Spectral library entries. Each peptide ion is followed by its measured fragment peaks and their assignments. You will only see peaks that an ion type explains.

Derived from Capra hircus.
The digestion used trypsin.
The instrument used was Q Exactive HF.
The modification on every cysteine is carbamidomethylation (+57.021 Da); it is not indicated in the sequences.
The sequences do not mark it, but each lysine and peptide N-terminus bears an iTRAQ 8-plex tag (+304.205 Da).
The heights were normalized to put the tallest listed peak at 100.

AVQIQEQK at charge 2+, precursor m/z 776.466
101.0713  10 <Q immonium>;
305.2086  42 <whole tag>;
348.2504  10 <a1>;
376.2455  100 <b1>;
447.3188  13 <a2>;
451.3169  46 <y1>;
475.3144  39 <b2>;
562.3497  10 <y2-NH3>;
575.3723  6 <a3>;
579.3781  8 <y2>;
580.3403  4 <y7-NH3++>;
603.3726  72 <b3>;
688.4590  9 <a4>;
708.4167  7 <y3>;
716.4530  19 <b4>;
819.4443  9 <y4-NH3>;
836.4709  8 <y4>;
844.5157  12 <b5>;
949.5507  7 <y5>;
973.5502  10 <b6>;
1077.6094  7 <y6>;
1083.5839  4 <b7-H2O>;
1176.6753  6 <y7>
P(correct): 0.99

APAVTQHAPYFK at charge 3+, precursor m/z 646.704
101.0708  10 <Q immonium>;
110.0713  100 <H immonium>;
136.0761  6 <Y immonium>;
348.2518  4 <a1>;
376.2448  51 <b1>;
451.3124  21 <y1>;
497.2722  3 <internal PAVTQ>;
505.2886  4 <b7++>;
544.3383  19 <b3>;
598.3844  7 <y2>;
643.4092  14 <b4>;
726.4413  7 <b5-H2O>;
744.4020  8 <b11++>;
761.4489  6 <y3>;
854.5012  5 <b6-H2O>;
858.4999  14 <y4>;
872.5098  17 <b6>
P(correct): 0.99

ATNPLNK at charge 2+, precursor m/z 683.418
305.2084  36 <whole tag>;
348.2491  11 <a1>;
376.2455  78 <b1>;
451.3148  32 <y1>;
459.2852  14 <b2-H2O>;
477.2947  16 <b2>;
563.3442  12 <a3>;
565.3610  31 <y2>;
573.3275  15 <b3-H2O>;
591.3369  100 <b3>;
688.3876  13 <b4>;
775.4982  47 <y4>;
801.4743  12 <b5>;
915.5121  12 <b6>;
990.5949  9 <y6>
P(correct): 0.98

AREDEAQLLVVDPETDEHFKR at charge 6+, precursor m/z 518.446
101.0710  20 <Q immonium>;
102.0551  11 <E immonium>;
110.0716  11 <H immonium>;
112.0873  5 <R-NH3 immonium>;
171.1489  22 <internal VV-CO>;
175.1192  19 <y1>;
185.0926  11 <internal DP-CO>;
185.1644  12 <internal LV-CO>;
187.1084  4 <internal VD-CO>;
199.1078  12 <internal PE-CO>;
199.1443  6 <internal VV>;
199.1815  4 <internal LL-CO>;
213.0882  5 <internal DP>;
213.1607  8 <internal LV>;
215.1034  4 <internal VD>;
227.1038  10 <internal PE>;
227.1758  3 <internal LL>;
388.7119  33 <b4++>;
443.1773  5 <internal DPET>;
446.2755  8 <y4++>;
453.2353  38 <b5++>;
488.2581  21 <y9+++>;
488.7534  36 <b6++>;
501.7898  3 <y5-H2O++>;
502.2913  3 <y5-NH3++>;
510.7941  16 <y5++>;
544.2694  3 <b7-NH3++>;
552.7812  100 <b7++>;
568.3075  6 <y6++>;
600.8063  4 <b8-NH3++>;
609.3220  19 <b8++>;
618.8316  30 <y7++>;
665.8629  7 <b9++>;
674.3521  10 <y8-H2O++>;
683.3596  16 <y8++>;
731.8813  42 <y9++>;
776.4116  4 <b4>;
789.3876  5 <y10++>;
789.8920  6 <y10++ isotope>;
905.4575  9 <b5>;
948.4980  4 <a6>;
976.4993  13 <b6>;
977.4907  3 <b15-NH3++>;
1076.5594  4 <a7>;
1104.5579  12 <b7>;
1217.6365  3 <b8>
P(correct): 0.99

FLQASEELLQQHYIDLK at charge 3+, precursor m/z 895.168
101.0709  31 <Q immonium>;
110.0710  100 <H immonium>;
305.2123  22 <whole tag>;
424.2816  17 <a1>;
451.3179  24 <y1>;
452.2773  57 <b1>;
564.4016  44 <y2>;
565.3635  27 <b2>;
679.4200  24 <y3>;
693.4208  35 <b3>;
764.4490  20 <b4>;
955.5833  20 <y5>;
1109.5719  47 <b7>;
1222.6757  32 <b8>
P(correct): 0.99

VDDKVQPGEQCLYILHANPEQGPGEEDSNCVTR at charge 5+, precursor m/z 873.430
101.0710  21 <Q immonium>;
102.0555  12 <E immonium>;
110.0714  57 <H immonium>;
127.0866  25 <internal PG-CO>;
133.0435  10 <C(cam) immonium>;
136.0757  21 <Y immonium>;
155.0816  35 <internal PG>;
175.1187  18 <y1>;
199.1085  7 <internal PE-CO>;
209.1037  8 <internal HA>;
212.1038  13 <internal NP>;
227.1029  14 <internal PE>;
251.1512  7 <internal LH>;
276.1671  19 <y2>;
284.1245  31 <internal PGE>;
305.2096  22 <whole tag>;
323.1471  19 <internal HAN>;
341.1472  9 <internal NPE>;
355.1614  9 <internal PEQ>;
375.2353  13 <y3>;
404.2791  21 <b1>;
412.1831  19 <internal QPGE>;
413.1634  6 <internal PGEE>;
436.2310  6 <internal LHAN>;
519.3076  21 <b2>;
528.1951  6 <internal PGEED>;
533.8196  21 <b4++>;
535.2645  14 <y4>;
572.2160  7 <internal PGEQC>;
583.3527  28 <b5++>;
623.2619  8 <y11-H2O++>;
632.2692  24 <y11++>;
634.3311  25 <b3>;
647.3819  100 <b6++>;
649.3089  16 <y5>;
660.7833  6 <y12++>;
724.4210  9 <b8++>;
736.3400  51 <y6>;
762.4272  6 <internal DDKV>;
788.9432  12 <b9++>;
851.3672  48 <y7>;
852.9709  14 <b10++>;
859.1243  7 <b17+++>;
897.1520  17 <b18+++>;
932.9843  22 <b11++>;
962.4056  12 <y8-H2O>;
980.4095  40 <y8>;
989.5356  36 <b12++>;
1071.0719  37 <b13++>;
1109.4431  14 <y9>;
1127.6086  19 <b14++>;
1165.6910  9 <b5>;
1166.4731  27 <y10>;
1184.1412  10 <b15++>;
1263.5173  13 <y11>;
1293.7644  23 <b6>;
1320.5531  11 <y12>
P(correct): 0.99